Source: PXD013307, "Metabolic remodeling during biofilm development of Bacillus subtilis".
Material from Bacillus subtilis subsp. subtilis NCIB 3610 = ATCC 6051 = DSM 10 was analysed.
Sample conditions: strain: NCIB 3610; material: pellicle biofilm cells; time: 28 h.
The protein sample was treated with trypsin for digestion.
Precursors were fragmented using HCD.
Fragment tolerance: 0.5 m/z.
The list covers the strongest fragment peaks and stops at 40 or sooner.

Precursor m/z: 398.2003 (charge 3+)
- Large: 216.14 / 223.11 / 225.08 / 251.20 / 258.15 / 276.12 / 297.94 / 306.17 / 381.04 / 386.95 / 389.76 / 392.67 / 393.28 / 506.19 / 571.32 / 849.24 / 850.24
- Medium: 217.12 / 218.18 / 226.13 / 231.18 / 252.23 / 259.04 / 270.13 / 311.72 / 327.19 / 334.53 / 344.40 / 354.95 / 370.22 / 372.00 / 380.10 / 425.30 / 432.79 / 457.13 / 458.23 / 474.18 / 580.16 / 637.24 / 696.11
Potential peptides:
1) KSKPDMTEEK (confidence 0.98)
Modifications: none; Formula: C49H85N13O19S; Calculated monoisotopic mass: 1191.5805 Da; Error: -1.2 ppm; Explained intensity: 18%; Bonds covered: 5 of 9; Protein match: Putative NAD(P)H nitroreductase YfhC (yfhC, O31571); Position in protein: 79-88; Measured neutral mass: 1191.579 Da
Fragment annotation: 506.19 [y(4)] | 216.14 [b(2)] | 276.12 [y(2)] | 849.24 [y(7)] | 425.30 [y(7)++] | 327.19 [b(3)-NH3] | 344.40 [b(6)++ or b(3)] | 637.24 [y(5)]